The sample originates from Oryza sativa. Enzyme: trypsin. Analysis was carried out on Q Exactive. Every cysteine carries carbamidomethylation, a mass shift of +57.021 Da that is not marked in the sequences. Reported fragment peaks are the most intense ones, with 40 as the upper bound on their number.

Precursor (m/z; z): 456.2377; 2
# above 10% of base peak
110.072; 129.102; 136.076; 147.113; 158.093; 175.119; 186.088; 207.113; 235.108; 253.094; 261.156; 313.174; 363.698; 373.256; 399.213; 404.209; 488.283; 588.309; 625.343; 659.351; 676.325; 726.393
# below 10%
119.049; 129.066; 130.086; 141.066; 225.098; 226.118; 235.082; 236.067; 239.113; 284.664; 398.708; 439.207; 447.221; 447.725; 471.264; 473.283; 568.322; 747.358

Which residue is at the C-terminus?
Arginine, R.

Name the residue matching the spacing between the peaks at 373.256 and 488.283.
The interval measures 115.027 and matches aspartate (D), residue mass 115.027.

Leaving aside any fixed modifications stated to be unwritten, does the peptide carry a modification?
Negative.

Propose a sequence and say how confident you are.
  NATHDVVR (prob. 99%)

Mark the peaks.
immonium H at 110.072; a2 at 158.093; y1 at 175.119; b2 at 186.088; HD-CO internal at 225.098; TH internal at 239.113; HD internal at 253.094; y5++ at 313.174; y6++ at 363.698; y3 at 373.256; y7++ at 399.213; parent-NH3++ at 447.725; y4 at 488.283; y5 at 625.343; y6 at 726.393